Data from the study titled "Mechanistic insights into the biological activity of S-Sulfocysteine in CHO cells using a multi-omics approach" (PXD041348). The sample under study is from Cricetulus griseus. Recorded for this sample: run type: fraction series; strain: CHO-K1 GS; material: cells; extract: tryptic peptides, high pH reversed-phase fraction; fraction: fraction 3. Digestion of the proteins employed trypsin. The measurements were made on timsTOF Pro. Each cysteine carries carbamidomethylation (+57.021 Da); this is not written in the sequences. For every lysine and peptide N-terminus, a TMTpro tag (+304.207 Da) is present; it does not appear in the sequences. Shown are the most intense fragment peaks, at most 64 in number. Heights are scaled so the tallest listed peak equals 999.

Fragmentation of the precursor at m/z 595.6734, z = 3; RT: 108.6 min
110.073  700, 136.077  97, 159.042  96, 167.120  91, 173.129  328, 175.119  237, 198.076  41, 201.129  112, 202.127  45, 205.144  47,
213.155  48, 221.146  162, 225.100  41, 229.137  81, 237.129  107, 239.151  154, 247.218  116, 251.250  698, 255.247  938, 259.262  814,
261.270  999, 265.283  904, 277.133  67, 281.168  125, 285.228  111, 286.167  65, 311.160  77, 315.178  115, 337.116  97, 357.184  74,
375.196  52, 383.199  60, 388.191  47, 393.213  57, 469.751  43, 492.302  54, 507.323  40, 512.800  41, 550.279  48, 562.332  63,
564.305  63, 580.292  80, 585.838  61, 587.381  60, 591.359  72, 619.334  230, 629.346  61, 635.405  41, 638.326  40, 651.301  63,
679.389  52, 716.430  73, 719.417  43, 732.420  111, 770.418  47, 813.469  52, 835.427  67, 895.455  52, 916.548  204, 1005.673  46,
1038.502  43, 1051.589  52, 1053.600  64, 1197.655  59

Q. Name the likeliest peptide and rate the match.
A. EQGIHSLEVLVTR, probable

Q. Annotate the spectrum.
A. imm(H) = 110.073 | y1 = 175.119 | b6-18(2+) = 469.751 | y5 = 587.381 | b3 = 619.334 | y6 = 716.430 | b4 = 732.420 | y8 = 916.548 | b7-18 = 1051.589 | y9 = 1053.600

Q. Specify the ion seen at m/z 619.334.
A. m/z 619.334 is assigned as b3, that is, the first 3 residues (EQG), charge 1+.

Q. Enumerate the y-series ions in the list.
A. y1, y5, y6, y8 and y9.

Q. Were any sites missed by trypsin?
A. No site was missed.

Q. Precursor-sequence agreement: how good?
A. We calculate m/z 595.6778, so the error is -7.5 ppm.